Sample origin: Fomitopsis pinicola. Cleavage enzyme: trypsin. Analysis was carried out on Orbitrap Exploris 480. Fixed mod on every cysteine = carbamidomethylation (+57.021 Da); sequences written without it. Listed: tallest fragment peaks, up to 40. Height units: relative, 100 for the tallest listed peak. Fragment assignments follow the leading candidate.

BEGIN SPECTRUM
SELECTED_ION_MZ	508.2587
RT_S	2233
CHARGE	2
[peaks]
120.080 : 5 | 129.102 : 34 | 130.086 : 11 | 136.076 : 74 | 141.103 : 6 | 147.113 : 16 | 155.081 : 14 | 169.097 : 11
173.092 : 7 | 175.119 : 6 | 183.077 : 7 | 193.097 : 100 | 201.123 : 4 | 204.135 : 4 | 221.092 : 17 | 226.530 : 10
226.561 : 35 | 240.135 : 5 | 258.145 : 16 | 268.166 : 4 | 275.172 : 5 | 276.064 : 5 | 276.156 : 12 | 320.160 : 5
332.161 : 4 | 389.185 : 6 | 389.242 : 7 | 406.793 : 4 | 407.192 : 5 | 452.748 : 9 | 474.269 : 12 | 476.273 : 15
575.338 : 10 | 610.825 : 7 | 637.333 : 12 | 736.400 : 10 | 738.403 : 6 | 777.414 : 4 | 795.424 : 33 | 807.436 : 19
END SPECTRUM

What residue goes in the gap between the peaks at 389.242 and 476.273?
A difference of 87.031 is observed; it matches serine (S), residue mass 87.032.

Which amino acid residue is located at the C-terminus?
Lysine, symbol K.

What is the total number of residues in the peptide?
The peptide has 9 residues.

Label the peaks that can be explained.
147.11 y1 +K, 276.16 y2 +E, 389.24 y3 +I, 476.27 y4 +S, 575.34 y5 +V, 738.40 y6 +Y, 795.42 y7 +G, 221.09 b2 +GY, 129.10 y1-H2O, 130.09 y1-NH3, 258.15 y2-H2O, 777.41 y7-H2O, 193.10 a2, 201.12 internal-SI, 320.16 internal-GYV, 407.19 internal-GYVS, 136.08 imm. Y

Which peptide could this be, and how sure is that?
GYGYVSIEK
Certainty: 99%

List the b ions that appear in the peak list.
b2.

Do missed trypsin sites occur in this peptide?
No.

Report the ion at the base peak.
The ion observed at m/z 193.097 is a2. It represents the first 2 residues (GY), charge 1+, minus CO.

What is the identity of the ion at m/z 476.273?
It is y4 at m/z 476.273: the last 4 residues (SIEK), charge 1+.